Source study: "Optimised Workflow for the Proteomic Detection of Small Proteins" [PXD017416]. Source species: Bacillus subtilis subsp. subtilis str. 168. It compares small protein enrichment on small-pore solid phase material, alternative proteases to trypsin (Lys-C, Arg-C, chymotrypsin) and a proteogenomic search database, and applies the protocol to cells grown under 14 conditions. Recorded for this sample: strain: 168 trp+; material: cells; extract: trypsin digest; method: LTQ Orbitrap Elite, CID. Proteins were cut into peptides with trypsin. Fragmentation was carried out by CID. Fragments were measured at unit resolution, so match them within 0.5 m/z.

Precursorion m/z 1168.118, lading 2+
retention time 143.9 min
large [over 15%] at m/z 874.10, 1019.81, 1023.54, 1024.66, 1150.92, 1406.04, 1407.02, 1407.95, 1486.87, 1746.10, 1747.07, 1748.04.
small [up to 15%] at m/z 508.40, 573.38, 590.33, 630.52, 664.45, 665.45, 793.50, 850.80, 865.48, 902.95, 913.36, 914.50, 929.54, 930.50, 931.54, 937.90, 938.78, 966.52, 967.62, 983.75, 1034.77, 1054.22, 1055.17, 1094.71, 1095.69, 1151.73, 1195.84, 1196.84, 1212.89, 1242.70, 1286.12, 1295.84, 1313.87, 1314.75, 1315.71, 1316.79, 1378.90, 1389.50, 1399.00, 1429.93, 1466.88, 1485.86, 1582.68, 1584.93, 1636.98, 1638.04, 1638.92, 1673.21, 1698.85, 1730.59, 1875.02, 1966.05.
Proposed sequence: [Carbamidomethyl]-GIAYQPDQPLTAGPFTITFLK
Confidence in the match: 65%
Observed mass: 2334.221 Da
Annotation: 1407.02 = y13 isotope | 1406.04 = y13 | 1023.54 = y9 | 1746.10 = y16 | 937.90 = y17(2+) | 590.33 = b5 | 913.36 = b8-NH3 | 1295.84 = b12-NH3 | 1094.71 = y10 | 1195.84 = y11 | 966.52 = y8 | 914.50 = b8-NH3 isotope | 1466.88 = b14 | 573.38 = b5-NH3 | 508.40 = y4